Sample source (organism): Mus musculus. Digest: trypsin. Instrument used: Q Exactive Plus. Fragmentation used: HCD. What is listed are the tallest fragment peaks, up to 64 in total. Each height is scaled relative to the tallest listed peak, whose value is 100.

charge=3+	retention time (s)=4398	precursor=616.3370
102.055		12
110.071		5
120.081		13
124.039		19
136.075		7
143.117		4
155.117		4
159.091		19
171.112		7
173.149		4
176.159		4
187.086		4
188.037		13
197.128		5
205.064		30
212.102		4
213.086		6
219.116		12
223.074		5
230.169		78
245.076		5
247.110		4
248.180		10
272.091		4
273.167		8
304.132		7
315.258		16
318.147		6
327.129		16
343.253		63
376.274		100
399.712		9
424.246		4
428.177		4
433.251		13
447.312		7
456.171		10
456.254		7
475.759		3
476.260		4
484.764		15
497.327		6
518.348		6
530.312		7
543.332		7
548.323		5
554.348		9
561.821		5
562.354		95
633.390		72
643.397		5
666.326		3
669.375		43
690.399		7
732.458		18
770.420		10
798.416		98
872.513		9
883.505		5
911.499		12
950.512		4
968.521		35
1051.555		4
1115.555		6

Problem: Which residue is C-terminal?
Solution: Lysine, K.

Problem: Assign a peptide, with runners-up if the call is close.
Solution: [TMT6plex]-LPGGN[Deamidated]EIGM[Oxidation]VAWK[TMT6plex] (almost certain)

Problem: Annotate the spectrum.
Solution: 376.274 (y1 +K[TMT6plex]); 562.354 (y2 +W); 633.390 (y3 +A); 732.458 (y4 +V); 343.253 (b1 +[TMT6plex]-L); 497.327 (b3 +PG); 554.348 (b4 +G); 669.375 (b5 +N[Deamidated]); 798.416 (b6 +E); 911.499 (b7 +I); 968.521 (b8 +G); 1115.555 (b9 +M[Oxidation]); 273.167 (y2-NH3 2+); 872.513 (y6-CH4SO); 950.512 (b8-H2O); 1051.555 (b9-CH4SO); 315.258 (a1); 770.420 (a6); 883.505 (a7); 143.117 (internal IG-CO); 171.112 (internal IG); 205.064 (internal GM[Oxidation]); 212.102 (internal PGG); 219.116 (internal M[Oxidation]V-CO); 245.076 (internal N[Deamidated]E); 247.110 (internal M[Oxidation]V); 304.132 (internal GM[Oxidation]V); 318.147 (internal IGM[Oxidation]); 327.129 (internal PGGN[Deamidated]); 456.171 (internal PGGN[Deamidated]E); 102.055 (Imm-E); 159.091 (Imm-W); 230.169 (cleaved tag)

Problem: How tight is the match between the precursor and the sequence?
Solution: The theoretical m/z is 616.3428, which gives an error of -9.3 ppm.

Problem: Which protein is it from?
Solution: Acetyl-CoA carboxylase 1 (Acaca, Q5SWU9), residues 1650 to 1662.